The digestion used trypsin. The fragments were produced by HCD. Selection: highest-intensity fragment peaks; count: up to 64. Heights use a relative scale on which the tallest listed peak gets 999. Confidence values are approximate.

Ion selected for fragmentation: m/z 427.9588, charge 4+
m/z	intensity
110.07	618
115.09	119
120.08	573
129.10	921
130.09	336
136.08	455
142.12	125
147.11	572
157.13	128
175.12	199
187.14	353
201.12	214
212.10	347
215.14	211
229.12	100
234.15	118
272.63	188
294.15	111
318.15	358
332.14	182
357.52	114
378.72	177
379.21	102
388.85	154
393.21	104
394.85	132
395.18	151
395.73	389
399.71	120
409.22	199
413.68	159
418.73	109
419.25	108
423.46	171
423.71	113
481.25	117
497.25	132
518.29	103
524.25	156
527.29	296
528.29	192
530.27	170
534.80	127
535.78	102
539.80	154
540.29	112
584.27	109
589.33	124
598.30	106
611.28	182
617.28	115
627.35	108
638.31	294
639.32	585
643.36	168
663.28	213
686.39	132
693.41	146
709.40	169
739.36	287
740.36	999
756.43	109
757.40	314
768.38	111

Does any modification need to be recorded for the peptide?
None to report.

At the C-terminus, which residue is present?
R, that is, arginine.

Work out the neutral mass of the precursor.
It is 1707.806 Da, since (m/z − 1.00728) × 4 gives that value.

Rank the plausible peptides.
RAALDDRYHSDFSR
Est. probability: 99%

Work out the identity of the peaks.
[(110.07, "immonium H"), (120.08, "immonium F"), (136.08, "immonium Y"), (527.29, "b5"), (175.12, "y1"), (409.22, "y3"), (611.28, "y5"), (423.46, "parent-H2O(4+)"), (524.25, "y4"), (395.18, "y9(3+) isotope"), (394.85, "y9(3+)"), (399.71, "b7(2+)"), (481.25, "b8(2+)"), (423.71, "parent-NH3(4+)")]

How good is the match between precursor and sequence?
theoretical_mz=427.9592; error=-1.0 ppm.

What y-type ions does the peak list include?
y1, y3, y4, y5 and y9.